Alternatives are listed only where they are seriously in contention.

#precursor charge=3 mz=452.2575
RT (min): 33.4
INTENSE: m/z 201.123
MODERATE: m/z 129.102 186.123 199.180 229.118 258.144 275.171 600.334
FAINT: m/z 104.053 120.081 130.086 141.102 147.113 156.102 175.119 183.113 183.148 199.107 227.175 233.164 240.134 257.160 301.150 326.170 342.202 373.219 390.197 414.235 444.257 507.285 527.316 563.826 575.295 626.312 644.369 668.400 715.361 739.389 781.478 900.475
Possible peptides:
1. DLLLGKDPLDQK (prob. 65%)
2. DLLLGKDPIDQK (prob. 35%)
Matched peaks (first sequence): {"147.11": "y1", "275.17": "y2", "390.20": "y3", "600.33": "y5", "715.36": "y6", "900.48": "y8", "507.29": "y9(2+)", "563.83": "y10(2+)", "229.12": "b2", "342.20": "b3", "129.10": "y1-18", "130.09": "y1-17", "257.16": "y2-18", "258.14": "y2-17", "201.12": "a2", "186.12": "internal GK", "199.18": "internal LL-28", "227.18": "internal LL", "301.15": "internal GKD", "326.17": "internal DPL", "414.24": "internal LGKD"}

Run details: Peptides were generated by digestion with trypsin. Instrument used: Q Exactive.